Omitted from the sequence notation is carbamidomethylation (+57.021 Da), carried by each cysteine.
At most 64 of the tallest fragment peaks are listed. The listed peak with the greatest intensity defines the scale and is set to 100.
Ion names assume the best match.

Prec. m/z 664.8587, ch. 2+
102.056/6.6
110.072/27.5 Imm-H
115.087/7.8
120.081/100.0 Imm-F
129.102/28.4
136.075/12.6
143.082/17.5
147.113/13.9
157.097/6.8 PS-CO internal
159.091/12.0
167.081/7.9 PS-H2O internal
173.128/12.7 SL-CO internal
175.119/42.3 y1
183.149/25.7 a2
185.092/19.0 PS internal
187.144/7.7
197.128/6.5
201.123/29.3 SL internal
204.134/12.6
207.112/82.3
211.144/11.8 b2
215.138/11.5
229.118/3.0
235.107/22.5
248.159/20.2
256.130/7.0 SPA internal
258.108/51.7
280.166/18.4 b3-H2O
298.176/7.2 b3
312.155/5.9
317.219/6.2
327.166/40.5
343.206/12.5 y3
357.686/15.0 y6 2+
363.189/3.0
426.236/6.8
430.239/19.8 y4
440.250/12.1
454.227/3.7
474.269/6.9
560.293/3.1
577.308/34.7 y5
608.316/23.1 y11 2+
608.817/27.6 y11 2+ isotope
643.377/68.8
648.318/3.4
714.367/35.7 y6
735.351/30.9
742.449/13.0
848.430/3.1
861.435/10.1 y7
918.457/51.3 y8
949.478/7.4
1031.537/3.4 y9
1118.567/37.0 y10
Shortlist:
* LPSLGFHFSPAR, 99%
Modified residues: none; Formula: C63H93N17O15; Monoisotopic mass: 1327.7037 Da; Error: -0.6 ppm; Explained intensity: 52%; Bond coverage: 10 of 11; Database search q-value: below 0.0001; Neutral mass: 1327.703 Da
Probably co-isolated: SFFTISGEVDTK [z=2] - y1 147.113, b2 235.107, y2 248.159, y3 363.189, y6 648.318, y7 735.351, y8 848.430, y9 949.478

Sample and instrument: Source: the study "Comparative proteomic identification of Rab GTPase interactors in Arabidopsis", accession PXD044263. The sample was prepared from Arabidopsis thaliana. Sample conditions: strain: Col-0; material: roots; treatment: naphthyl acetic acid; dose: 5 µM; time: 3 days after treatment (17 days growth); medium: 0.3x Murashige and Skoog, 1% sucrose, liquid; extract: anti-GFP co-immunoprecipitation of crosslinked microsomes. The peptides come from proteins digested with trypsin. Mass spectrometer: Q Exactive.